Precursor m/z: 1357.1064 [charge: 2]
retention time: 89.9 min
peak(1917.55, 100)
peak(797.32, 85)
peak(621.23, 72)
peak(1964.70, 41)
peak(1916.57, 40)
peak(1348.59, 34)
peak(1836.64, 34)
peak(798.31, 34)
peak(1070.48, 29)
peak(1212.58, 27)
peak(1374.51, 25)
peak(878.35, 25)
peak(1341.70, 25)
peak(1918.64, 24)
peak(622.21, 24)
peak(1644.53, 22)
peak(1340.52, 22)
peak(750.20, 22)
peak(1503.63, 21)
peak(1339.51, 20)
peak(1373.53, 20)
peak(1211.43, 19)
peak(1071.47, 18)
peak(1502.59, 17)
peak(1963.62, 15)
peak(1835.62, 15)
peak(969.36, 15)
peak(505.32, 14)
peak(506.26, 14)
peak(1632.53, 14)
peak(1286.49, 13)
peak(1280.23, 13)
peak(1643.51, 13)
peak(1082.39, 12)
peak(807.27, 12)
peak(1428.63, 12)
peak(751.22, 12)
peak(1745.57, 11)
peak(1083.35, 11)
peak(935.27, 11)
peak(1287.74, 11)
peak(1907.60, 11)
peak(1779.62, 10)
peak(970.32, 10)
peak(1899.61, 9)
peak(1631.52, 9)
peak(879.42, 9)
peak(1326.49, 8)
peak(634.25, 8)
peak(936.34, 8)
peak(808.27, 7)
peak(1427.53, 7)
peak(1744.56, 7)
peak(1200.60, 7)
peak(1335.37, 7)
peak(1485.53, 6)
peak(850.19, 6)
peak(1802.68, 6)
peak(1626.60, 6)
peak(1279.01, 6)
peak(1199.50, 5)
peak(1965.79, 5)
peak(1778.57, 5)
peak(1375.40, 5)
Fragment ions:
505.32,y2
634.25,y3
797.32,y4
969.36,y6
1070.48,y7
1199.50,y8
1286.49,y9
1373.53,y10
1502.59,y11
1631.52,y12
1778.57,y13
1835.62,y14
1963.62,y16
621.23,b3
750.20,b4
807.27,b5
878.35,b6
935.27,b7
1082.39,b8
1211.43,b9
1340.52,b10
1427.53,b11
1643.51,b13
1744.56,b14
1916.57,b16
1485.53,y11-17
1626.60,b13-17
850.19,a6
622.21,b3 13C
751.22,b4 13C
798.31,y4 13C
808.27,b5 13C
879.42,b6 13C
936.34,b7 13C
970.32,y6 13C
1071.47,y7 13C
Potential peptides:
#1 [TMT6plex]-FEDEGAGFEESSETGDYEEK[TMT6plex] | 99%
Mods: a TMT 6/10/11-plex tag on the N-terminus and a TMT 6/10/11-plex tag on K20; Chemical formula: C111[13C]8H171N23[15N]2O47; Theoretical neutral mass: 2712.1968 Da; Precursor mass error: +0.5 ppm; Intensity explained: 55%; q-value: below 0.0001; Precursor neutral mass: 2712.198 Da

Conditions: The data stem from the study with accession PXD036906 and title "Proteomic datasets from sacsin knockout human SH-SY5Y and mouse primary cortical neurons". Sample species: Mus musculus. Digestion was done with trypsin. These are CID spectra. The fragment scans are low resolution (about ±0.5 m/z).